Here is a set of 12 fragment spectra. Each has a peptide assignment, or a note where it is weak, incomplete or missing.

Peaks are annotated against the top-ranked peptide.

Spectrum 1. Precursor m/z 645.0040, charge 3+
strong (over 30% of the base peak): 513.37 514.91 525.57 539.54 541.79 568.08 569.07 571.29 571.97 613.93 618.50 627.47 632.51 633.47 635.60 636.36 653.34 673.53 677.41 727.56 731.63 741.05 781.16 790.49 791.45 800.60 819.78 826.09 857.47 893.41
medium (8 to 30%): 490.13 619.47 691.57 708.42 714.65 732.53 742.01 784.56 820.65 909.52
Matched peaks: [(790.49, "y7"), (791.45, "y7 iso1"), (514.91, "b10++"), (677.41, "y6"), (571.29, "b11++"), (618.50, "y11++")]
Best hit: GLKDPANGQFIIC[Carbamidomethyl]DAALK with an M+2 precursor
Estimated probability: 70%
Not ruled out: none of these, 30%

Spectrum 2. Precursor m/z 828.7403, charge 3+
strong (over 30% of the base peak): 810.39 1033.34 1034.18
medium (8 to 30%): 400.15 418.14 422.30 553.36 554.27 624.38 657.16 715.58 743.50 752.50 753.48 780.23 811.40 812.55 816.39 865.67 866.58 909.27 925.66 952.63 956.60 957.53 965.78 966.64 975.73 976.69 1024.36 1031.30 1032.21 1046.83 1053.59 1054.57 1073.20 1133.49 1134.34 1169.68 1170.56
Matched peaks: [(1033.34, "y18++"), (965.78, "b18++"), (752.50, "y6"), (553.36, "y4"), (624.38, "y5"), (952.63, "y8"), (753.48, "y6 iso1"), (865.67, "y7"), (743.50, "b7"), (1053.59, "y9"), (422.30, "y3"), (975.73, "y17-H2O++"), (1133.49, "y20++"), (1031.30, "b19++"), (418.14, "b4"), (1054.57, "y9 iso1"), (956.60, "b9 or b18-H2O++"), (866.58, "y7 iso1"), (715.58, "b13++"), (657.16, "y11++ or b12-H2O++")]
Best hit: GC[Carbamidomethyl]TVPDIVNTIC[Carbamidomethyl]VTSIQAMQFK with an M+2 precursor
Estimated probability: 98%
Taxon: Chlamydomonas reinhardtii

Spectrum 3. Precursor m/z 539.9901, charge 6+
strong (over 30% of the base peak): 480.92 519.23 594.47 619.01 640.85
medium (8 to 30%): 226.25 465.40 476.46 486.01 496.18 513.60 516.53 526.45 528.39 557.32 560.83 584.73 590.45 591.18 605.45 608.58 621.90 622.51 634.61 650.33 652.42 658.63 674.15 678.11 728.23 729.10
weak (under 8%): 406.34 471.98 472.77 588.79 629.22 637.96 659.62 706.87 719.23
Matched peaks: [(594.47, "b14++"), (519.23, "b18+++"), (640.85, "y20+++"), (728.23, "y15++"), (658.63, "b15++"), (526.45, "y5"), (560.83, "y17+++"), (652.42, "b8"), (650.33, "b22+++")]
Best hit: AAAAKPAAPKPAAAKPAAPQPAAPKPAAPKPGPKK with an M+1 precursor
Estimated probability: 65%
Not ruled out: none of these, 35%

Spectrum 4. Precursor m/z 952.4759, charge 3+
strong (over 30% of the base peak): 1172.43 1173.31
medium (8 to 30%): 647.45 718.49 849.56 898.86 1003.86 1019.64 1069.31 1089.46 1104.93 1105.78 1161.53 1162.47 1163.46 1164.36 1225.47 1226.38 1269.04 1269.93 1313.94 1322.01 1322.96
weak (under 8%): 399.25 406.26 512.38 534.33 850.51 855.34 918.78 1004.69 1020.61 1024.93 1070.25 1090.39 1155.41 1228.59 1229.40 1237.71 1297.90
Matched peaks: [(1172.43, "y22++"), (849.56, "y8"), (1069.31, "b20++"), (1322.01, "y25++"), (1104.93, "b21++"), (1269.04, "b24++"), (1225.47, "b23++"), (1161.53, "b22++"), (718.49, "y7"), (647.45, "y6"), (1003.86, "b19++"), (1019.64, "y10"), (534.33, "y5"), (512.38, "b5"), (406.26, "y4"), (850.51, "y8 iso1"), (1228.59, "y23++"), (918.78, "b17++"), (1020.61, "y10 iso1"), (1237.71, "y12"), (399.25, "b4")]
Best hit: VLDALPTEAHPMTQLSMGIMALQSGSR with an M+1 precursor
Estimated probability: 75%
Not ruled out: VLDALPTEAHPMTQ[Deamidated]LSMGIMALQSGSR, 15%
Taxon: Chlamydomonas reinhardtii

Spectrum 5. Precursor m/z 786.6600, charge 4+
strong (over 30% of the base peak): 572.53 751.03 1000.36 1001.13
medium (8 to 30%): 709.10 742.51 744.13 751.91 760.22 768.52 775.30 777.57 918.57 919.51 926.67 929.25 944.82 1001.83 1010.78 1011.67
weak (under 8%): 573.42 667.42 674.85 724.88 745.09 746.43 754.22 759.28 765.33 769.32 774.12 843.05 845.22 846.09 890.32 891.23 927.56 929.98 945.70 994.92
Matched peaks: [(1000.36, "b20++"), (572.53, "y12++"), (944.82, "y28+++"), (1010.78, "y21++"), (918.57, "y10"), (926.67, "y19++"), (919.51, "y10 iso1")]
Best hit: AAPAPAKEEEKPAPAPAKEDPKPAEAAASSSK with an M+2 precursor
Estimated probability: 30%
Not ruled out: none of these, 70%

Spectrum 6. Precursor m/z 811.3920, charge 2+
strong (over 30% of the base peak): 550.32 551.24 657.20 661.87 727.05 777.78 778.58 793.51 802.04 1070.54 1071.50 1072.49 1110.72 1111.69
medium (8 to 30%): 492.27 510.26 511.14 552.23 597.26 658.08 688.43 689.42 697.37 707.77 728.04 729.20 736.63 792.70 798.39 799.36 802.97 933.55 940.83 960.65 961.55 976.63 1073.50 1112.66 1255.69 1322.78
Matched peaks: [(1110.72, "y11"), (510.26, "b7"), (688.43, "y7"), (492.27, "b7-H2O")]
Best hit: GGGGHGSPPLDASGQLGR with an M+2 precursor
Estimated probability: 55%
Not ruled out: none of these, 45%

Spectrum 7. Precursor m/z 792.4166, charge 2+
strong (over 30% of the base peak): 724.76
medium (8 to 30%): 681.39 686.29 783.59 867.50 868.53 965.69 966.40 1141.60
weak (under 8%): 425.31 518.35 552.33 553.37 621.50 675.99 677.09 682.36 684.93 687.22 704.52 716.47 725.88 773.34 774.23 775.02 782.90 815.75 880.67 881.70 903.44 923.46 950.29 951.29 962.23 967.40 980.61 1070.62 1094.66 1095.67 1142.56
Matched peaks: [(686.29, "y11++"), (867.50, "y7"), (681.39, "y5"), (868.53, "y7 iso1"), (1141.60, "b10-NH3"), (621.50, "y10++"), (1142.56, "b10-NH3 iso1"), (682.36, "y5 iso1"), (1094.66, "y9"), (980.61, "y8"), (716.47, "b6"), (1095.67, "y9 iso1"), (553.37, "y4"), (425.31, "y3")]
Best hit: VIEFNIADQQLHR with an M+1 precursor
Estimated probability: 99%
Taxon: Chlamydomonas reinhardtii

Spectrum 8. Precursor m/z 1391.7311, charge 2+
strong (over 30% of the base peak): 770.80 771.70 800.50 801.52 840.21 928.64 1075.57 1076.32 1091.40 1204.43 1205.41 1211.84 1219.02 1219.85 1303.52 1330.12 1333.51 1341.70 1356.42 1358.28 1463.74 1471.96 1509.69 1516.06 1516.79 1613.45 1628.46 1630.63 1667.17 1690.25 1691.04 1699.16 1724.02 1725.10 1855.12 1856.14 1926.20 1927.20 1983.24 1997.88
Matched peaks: [(800.50, "y7"), (1926.20, "y18"), (1204.43, "b24++"), (1724.02, "y16"), (1725.10, "y16 iso1"), (1927.20, "y18 iso1"), (1855.12, "y17"), (1856.14, "y17 iso1"), (1667.17, "y15"), (801.52, "y7 iso1"), (1211.84, "y11"), (928.64, "y8")]
Best hit: AVQQSTGAIAMGPVMQGLLKPVNDLSR with an M+1 precursor
Estimated probability: 60%
Not ruled out: AVQQSTGAIAMGPVMQ[Deamidated]GLLKPVNDLSR, 25%; none of these, 15%
Taxon: Chlamydomonas reinhardtii

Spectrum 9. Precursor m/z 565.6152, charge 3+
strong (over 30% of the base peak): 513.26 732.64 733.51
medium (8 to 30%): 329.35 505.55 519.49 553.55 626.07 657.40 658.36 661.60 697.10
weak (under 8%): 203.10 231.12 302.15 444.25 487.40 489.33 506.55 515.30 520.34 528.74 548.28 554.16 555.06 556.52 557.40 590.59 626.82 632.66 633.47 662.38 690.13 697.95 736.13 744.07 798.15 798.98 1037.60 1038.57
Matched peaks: [(732.64, "y15++"), (519.49, "y9++ or b11++"), (697.10, "y14++"), (329.35, "b8++ or y6++"), (657.40, "y6 or b8"), (661.60, "y13++"), (626.07, "y12++"), (231.12, "b2"), (203.10, "a2"), (798.15, "y16++"), (590.59, "y11++"), (489.33, "y4"), (515.30, "b6"), (302.15, "b3"), (444.25, "b5")]
Best hit: VMAAAAAAHGWPAGAWR with an M+1 precursor
Estimated probability: 99%
Taxon: Chlamydomonas reinhardtii

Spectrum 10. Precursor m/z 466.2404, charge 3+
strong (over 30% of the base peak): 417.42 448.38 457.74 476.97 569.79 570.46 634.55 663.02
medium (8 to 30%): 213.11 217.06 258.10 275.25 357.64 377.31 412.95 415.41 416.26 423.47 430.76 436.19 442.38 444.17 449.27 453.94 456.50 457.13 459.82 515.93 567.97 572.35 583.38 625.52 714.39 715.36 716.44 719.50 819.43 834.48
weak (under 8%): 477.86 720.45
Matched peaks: [(476.97, "y10++"), (569.79, "y11++"), (457.74, "b10++"), (448.38, "y9++"), (634.55, "y12++"), (663.02, "y13++"), (423.47, "y12+++"), (714.39, "b8"), (412.95, "y8++"), (444.17, "b4"), (715.36, "b8 iso1"), (357.64, "b8++"), (258.10, "b3"), (377.31, "y7++"), (442.38, "y13+++"), (583.38, "y5"), (572.35, "b6")]
Best hit: AGEWGAAAVTLHGR with an M+1 precursor
Estimated probability: 99%
Taxon: Chlamydomonas reinhardtii

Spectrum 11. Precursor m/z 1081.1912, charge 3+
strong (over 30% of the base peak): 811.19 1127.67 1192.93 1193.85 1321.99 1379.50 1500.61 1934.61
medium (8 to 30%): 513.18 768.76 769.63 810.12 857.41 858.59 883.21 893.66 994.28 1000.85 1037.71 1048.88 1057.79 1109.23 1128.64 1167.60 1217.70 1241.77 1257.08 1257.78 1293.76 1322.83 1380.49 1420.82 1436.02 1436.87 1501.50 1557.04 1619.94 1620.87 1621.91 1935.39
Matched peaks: [(1192.93, "y24++"), (1321.99, "y26++ or b12"), (1379.50, "y27++"), (1500.61, "y29++"), (1127.67, "y10"), (1257.78, "y25++"), (1128.64, "y10 iso1"), (857.41, "b7"), (1000.85, "b20++"), (1293.76, "a12"), (1167.60, "b10")]
Best hit: KLEIDEEPGRPGPAPEGAGVN[Deamidated]PFTGATYSQR
Estimated probability: 65%
Not ruled out: KLEIDEEPGRPGPAPEGAGVNPFTGATYSQR with an M+1 precursor, 20%; none of these, 15%
Taxon: Chlamydomonas reinhardtii

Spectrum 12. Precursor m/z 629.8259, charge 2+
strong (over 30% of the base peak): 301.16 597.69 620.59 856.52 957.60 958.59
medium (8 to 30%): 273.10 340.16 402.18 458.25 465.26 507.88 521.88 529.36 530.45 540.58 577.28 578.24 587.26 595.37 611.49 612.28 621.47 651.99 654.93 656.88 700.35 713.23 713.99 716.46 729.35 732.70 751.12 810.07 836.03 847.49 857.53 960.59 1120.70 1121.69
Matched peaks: [(620.59, "p-H2O++"), (957.60, "y9"), (301.16, "b2"), (856.52, "y8"), (958.59, "y9 iso1"), (529.36, "y5"), (857.53, "y8 iso1"), (1120.70, "y10"), (729.35, "b6"), (273.10, "a2"), (402.18, "b3"), (1121.69, "y10 iso1")]
Best hit: HYTPDDVGLLK with an M+1 precursor
Estimated probability: 65%
Not ruled out: none of these, 35%

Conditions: Taxon: Chlamydomonas reinhardtii. The peptides result from digestion with trypsin. Fragment tolerance: 0.5 m/z.